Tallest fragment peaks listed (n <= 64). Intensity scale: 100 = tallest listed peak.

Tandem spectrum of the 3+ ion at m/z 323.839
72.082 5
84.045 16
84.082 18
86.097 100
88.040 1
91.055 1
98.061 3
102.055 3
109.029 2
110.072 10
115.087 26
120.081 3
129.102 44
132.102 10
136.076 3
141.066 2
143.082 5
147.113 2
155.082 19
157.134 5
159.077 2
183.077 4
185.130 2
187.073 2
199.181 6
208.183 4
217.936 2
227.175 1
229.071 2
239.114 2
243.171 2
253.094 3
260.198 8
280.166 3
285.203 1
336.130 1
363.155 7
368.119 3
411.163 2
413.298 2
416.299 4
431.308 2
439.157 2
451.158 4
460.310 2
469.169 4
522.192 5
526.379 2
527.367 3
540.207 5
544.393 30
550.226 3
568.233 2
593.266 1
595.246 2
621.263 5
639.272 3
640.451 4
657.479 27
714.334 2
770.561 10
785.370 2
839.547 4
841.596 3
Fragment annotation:
y1	132.102
y2	260.198
y4	460.310
b2	143.082
y2-NH3	243.171
a2	115.087
int(DDH)	368.119
int(ADDH)	439.157
int(DDHT)	469.169
immonium V	72.082
immonium K-NH3	84.082
immonium L/I	86.097
immonium D	88.040
immonium H	110.072
Proposed peptides:
  AADDHTVKL	98%
Modified residues: none | Formula: C41H68N12O15 | Monoisotopic mass: 968.4927 Da | Matched intensity: 42% | From protein: Katanin p80 WD40 repeat-containing subunit B1 (KATNB1, Q9BVA0) | Taxon: Homo sapiens | Observed mass: 968.495 Da | Residues whose order the peaks leave open: D3-H5, T6-V7

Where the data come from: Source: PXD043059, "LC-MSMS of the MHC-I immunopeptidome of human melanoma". Biological source: Homo sapiens. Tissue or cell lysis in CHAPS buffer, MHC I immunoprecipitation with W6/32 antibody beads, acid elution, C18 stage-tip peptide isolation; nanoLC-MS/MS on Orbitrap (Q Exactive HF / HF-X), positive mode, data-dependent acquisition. Prep note: protease digestion skipped.